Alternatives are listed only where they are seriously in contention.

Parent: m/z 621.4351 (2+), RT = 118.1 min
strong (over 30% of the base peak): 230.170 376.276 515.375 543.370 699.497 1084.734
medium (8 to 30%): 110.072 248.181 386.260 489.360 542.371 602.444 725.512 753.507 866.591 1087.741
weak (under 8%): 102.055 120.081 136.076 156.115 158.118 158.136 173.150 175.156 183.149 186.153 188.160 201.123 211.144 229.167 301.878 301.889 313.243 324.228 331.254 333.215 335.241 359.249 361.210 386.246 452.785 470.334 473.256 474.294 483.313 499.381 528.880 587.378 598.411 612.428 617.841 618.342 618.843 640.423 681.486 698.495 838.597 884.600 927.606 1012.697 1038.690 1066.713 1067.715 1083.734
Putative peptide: (+229.16)-LLSPILK(+229.16)
How sure: moderate
Fragment ions: 183.149 internal-PI-CO, 201.123 internal-LS, 211.144 internal-PI, 230.170 intact tag, 324.228 internal-PIL, 359.249 y1-NH3, 376.276 y1, 489.360 y2, 515.375 a3, 543.370 b3, 602.444 y3, 612.428 precursor-H2O²⁺, 640.423 b4, 681.486 y4-H2O, 699.497 y4, 725.512 a5, 753.507 b5, 838.597 a6, 866.591 b6

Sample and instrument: The analysed material came from Mus musculus. The sample: material: heart; mixed conditions: sexes and strains or genotypes in one TMT set; fraction: 3. Peptides were generated by digestion with trypsin. The instrument in this experiment was Q Exactive HF; ions were fragmented by HCD.